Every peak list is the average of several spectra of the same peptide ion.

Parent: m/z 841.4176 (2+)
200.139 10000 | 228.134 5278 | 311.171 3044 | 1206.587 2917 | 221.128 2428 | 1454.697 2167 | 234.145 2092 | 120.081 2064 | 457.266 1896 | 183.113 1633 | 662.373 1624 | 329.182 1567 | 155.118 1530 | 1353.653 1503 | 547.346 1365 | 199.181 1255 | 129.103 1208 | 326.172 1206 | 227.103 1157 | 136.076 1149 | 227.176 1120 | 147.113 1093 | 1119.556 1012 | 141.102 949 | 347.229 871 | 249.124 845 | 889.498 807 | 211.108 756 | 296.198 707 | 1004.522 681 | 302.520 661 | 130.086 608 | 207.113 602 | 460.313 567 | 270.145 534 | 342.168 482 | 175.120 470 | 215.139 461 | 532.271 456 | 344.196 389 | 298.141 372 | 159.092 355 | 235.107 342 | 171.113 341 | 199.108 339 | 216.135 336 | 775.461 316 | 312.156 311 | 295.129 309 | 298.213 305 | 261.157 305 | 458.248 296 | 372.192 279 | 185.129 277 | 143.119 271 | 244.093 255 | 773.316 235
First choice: NITFSDDNIDSLISK
Reliability: 0.99
Other candidates: none
Modified residues: none
Share of listed intensity explained: 74%
Stretches of unproven order: N1-I2
Ion assignments:
mz,ion
147.11,y1 +K
234.15,y2 +S
347.23,y3 +I
460.31,y4 +L
547.35,y5 +S
662.37,y6 +D
775.46,y7 +I
889.50,y8 +N
1004.52,y9 +D
1119.56,y10 +D
1206.59,y11 +S
1353.65,y12 +F
1454.70,y13 +T
228.13,b2 +NI
329.18,b3 +T
129.10,y1-H2O
130.09,y1-NH3
216.14,y2-H2O
211.11,b2-NH3
311.17,b3-H2O
312.16,b3-NH3
200.14,a2
199.18,internal-LI-CO
207.11,internal-FS-CO
215.14,internal-IT
221.13,internal-TF-CO
227.18,internal-LI
235.11,internal-FS
249.12,internal-TF
120.08,immonium F

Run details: Sample source (organism): Escherichia coli. Fragmentation | HCD.